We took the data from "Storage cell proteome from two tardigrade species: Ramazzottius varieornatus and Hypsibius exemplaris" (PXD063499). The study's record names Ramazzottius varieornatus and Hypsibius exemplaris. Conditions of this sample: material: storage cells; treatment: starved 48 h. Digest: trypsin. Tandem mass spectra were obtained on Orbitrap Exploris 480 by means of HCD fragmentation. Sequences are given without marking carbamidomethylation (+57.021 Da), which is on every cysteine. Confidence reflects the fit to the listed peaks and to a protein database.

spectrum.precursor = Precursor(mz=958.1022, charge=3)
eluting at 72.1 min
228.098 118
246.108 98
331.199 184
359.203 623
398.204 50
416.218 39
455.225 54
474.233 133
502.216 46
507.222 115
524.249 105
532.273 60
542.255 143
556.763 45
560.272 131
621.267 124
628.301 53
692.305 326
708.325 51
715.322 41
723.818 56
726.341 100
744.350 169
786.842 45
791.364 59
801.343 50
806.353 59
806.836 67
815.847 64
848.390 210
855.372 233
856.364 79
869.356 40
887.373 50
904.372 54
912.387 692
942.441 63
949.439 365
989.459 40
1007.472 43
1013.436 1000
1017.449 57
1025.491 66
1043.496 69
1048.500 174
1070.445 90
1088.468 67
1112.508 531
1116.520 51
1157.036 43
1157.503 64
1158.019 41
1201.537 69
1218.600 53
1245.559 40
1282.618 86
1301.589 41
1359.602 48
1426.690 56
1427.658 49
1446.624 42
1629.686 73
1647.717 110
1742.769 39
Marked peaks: 228.098 b3-H2O | 246.108 b3 | 359.203 y3 | 398.204 b5-H2O | 416.218 b5 | 455.225 b6-H2O | 474.233 y4 | 502.216 internal-PTTSD | 507.222 y9 2+ | 532.273 a7 | 542.255 b7-H2O | 556.763 y10 2+ | 560.272 b7 | 621.267 y5 | 692.305 y6 | 726.341 b9-H2O | 744.350 b9 | 848.390 y8-CH4SO | 855.372 y7 | 912.387 y8 | 942.441 b11 | 949.439 y9-CH4SO | 1013.436 y9 | 1025.491 b12-H2O | 1043.496 b12 | 1112.508 y10 | 1157.036 y23 2+ | 1245.559 b14 | 1282.618 y12 | 1359.602 b15 | 1426.690 y14 | 1446.624 b16 | 1629.686 b19-H2O | 1647.717 b19 | 1742.769 y17
Peptide candidates:
- TSGIGGSPSPTTSDNSGSGLVTGYAM[+15.9949]DPSR	0.99
Elemental formula: C116H186N34O49S; Error: +0.7 ppm; Explained intensity: 76%; Cleavages seen: 20 of 29; Protein match: Uncharacterized protein (RvY_00941-1, A0A1D1UPX2); Residues: 170-199; Organism: Ramazzottius varieornatus; Precursor neutral mass: 2871.285 Da; Residues whose order the peaks leave open: T1-G3, I4-G5, G6-S7, P8-S9, P10-T11, G17-S18, P28-R30